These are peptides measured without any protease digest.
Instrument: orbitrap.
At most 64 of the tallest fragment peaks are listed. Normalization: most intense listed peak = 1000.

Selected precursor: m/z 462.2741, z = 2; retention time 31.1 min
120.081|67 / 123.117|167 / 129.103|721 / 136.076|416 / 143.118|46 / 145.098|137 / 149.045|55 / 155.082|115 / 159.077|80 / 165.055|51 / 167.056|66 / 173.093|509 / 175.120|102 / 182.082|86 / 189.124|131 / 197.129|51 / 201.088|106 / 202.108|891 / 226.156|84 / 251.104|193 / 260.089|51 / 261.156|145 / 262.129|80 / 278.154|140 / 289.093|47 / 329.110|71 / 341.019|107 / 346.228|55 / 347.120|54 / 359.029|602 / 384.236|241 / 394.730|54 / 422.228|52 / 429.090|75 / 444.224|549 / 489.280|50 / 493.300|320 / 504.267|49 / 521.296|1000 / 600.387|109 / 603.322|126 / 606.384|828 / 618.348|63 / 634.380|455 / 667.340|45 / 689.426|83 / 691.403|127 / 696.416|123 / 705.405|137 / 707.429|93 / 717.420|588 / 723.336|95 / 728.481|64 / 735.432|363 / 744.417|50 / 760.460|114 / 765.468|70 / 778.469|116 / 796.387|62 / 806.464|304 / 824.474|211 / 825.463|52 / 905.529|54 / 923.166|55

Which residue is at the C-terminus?
That is valine (V).

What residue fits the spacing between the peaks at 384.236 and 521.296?
The distance between the peaks is 137.060, which fits the residue mass of histidine (H), 137.059.

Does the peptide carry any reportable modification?
The answer is no.

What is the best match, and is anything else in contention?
{"VQRHLTAV": "99%"}

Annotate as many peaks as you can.
189.124 -> y2; 384.236 -> b3; 394.730 -> b7-18^2; 422.228 -> internal QRH; 493.300 -> a4; 504.267 -> b4-17; 521.296 -> b4; 606.384 -> a5; 634.380 -> b5; 696.416 -> y6; 707.429 -> a6; 717.420 -> b6-18; 735.432 -> b6; 778.469 -> a7; 806.464 -> b7; 824.474 -> y7

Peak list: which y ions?
y2, y6 and y7.

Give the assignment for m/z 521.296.
At m/z 521.296: b4, corresponding to the first 4 residues (VQRH), charge 1+.